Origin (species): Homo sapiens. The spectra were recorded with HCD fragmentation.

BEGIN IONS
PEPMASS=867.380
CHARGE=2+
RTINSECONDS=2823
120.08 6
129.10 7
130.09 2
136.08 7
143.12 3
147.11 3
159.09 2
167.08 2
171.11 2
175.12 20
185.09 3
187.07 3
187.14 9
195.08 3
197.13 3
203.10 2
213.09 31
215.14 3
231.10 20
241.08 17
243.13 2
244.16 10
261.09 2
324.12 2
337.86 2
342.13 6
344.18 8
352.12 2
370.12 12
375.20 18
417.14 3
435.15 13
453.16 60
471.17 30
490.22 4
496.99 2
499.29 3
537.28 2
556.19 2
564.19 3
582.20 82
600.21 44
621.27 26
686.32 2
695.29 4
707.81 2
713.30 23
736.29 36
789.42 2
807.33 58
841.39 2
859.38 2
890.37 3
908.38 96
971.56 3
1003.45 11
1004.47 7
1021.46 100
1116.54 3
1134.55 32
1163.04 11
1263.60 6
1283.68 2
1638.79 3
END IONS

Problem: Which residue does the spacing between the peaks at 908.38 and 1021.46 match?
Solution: The residue matching the gap of 113.08 is leucine or isoleucine (L/I), residue mass 113.08.

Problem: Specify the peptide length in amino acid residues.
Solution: It contains 15 residues.

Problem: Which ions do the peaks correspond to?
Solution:
175.12: y1 +R
375.20: y3 +AE
490.22: y4 +D
621.27: y5 +M
736.29: y6 +D
807.33: y7 +A
908.38: y8 +T
1021.46: y9 +L
1134.55: y10 +I
1263.60: y11 +E
241.08: b2 +[-17.0265]-QE
370.12: b3 +E
471.17: b4 +T
600.21: b5 +E
713.30: b6 +I
890.37: y8-H2O
1003.45: y9-H2O
1116.54: y10-H2O
352.12: b3-H2O
453.16: b4-H2O
582.20: b5-H2O
695.29: b6-H2O
213.09: a2
342.13: a3
187.07: AD internal
187.14: LT-CO internal
197.13: LT-H2O internal
203.10: ET-CO internal
215.14: LT internal
231.10: ET internal
243.13: EI internal
344.18: TEI internal

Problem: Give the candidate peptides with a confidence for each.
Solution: [-17.0265]-QEETEILTADMDAER 0.99

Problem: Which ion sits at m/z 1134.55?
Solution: The ion observed at m/z 1134.55 is y10. It represents the last 10 residues (ILTADMDAER), charge 1+.